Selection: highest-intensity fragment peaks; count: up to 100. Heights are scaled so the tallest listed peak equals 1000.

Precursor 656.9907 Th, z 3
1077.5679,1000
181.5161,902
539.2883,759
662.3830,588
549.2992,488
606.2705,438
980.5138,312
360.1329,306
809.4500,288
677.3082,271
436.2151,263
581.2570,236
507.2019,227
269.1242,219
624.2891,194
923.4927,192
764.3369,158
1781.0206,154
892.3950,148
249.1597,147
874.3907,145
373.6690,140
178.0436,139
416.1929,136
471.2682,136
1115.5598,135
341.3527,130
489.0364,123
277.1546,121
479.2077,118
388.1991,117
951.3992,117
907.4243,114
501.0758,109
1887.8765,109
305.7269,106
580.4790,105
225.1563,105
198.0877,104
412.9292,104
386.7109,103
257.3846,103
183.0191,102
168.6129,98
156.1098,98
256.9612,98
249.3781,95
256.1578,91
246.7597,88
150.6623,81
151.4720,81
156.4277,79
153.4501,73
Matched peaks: int(PGN) = 269.1242, b3+ = 360.1329, int(PGNF) = 416.1929, y4+ = 436.2151, a4+ = 479.2077, b4+ = 507.2019, y10++ = 539.2883, y5+ = 549.2992, b5+ = 606.2705, y6+ = 662.3830, b6+ = 677.3082, b7+ = 764.3369, y7+ = 809.4500, b8-H2O+ = 874.3907, b8+ = 892.3950, y8+ = 923.4927, y9+ = 980.5138, y10+ = 1077.5679
Best hit: C(cam)AQFVASQPGNFLLSSSR [near certain, 99%]
Modifications: carbamidomethylation on C1
Formula: C85H133N25O27S
Matched intensity: 56%
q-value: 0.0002
Source protein: Uncharacterized protein (CHLRE_06g278176v5, A0A2K3DP17)

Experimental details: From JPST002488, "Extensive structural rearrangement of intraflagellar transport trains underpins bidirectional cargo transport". Species sampled: Chlamydomonas reinhardtii. Experimental condition: strain: CC-4422 (dhc1b-3, mt+); genotype: dhc1b-3 temperature-sensitive dynein-2 heavy chain mutant; material: cilia; treatment: 34 °C for 10 hours, in situ DSSO cross-linking; medium: Tris-acetate-phosphate (TAP); extract: DSSO cross-linked peptides, size exclusion chromatography fraction; fraction: SEC C4. Peptides were generated by digestion with trypsin. Run on Orbitrap Eclipse.